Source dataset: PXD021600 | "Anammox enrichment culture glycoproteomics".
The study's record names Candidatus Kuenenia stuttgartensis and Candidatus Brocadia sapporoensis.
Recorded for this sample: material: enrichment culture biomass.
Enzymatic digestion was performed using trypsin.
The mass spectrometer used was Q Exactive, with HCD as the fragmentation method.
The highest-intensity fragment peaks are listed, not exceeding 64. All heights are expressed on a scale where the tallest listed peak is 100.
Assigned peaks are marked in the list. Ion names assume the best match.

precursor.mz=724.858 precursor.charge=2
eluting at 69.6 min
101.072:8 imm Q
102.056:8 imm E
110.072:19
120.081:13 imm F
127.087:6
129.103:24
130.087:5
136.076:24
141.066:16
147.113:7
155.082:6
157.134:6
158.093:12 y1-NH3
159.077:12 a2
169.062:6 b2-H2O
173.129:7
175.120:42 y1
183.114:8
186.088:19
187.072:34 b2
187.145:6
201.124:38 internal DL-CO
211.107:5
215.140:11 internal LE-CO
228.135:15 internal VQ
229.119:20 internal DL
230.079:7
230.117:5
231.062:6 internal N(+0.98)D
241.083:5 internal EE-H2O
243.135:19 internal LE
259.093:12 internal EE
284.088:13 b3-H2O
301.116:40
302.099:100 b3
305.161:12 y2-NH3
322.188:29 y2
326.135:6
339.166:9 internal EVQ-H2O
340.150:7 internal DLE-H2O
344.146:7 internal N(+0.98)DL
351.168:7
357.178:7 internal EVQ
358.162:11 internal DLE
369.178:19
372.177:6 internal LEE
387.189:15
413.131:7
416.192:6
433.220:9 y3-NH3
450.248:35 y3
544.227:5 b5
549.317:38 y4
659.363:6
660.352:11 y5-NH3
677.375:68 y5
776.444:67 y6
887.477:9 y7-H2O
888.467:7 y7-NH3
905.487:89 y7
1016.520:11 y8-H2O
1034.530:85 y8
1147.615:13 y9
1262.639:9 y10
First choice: AN(+0.98)DLEEVQVQFR
Est. probability: 98%
Mods: deamidation on N2
Share of listed intensity explained: 77%
Bond coverage: 10 of 11
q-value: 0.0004
Order not shown by the fragments: A1-N2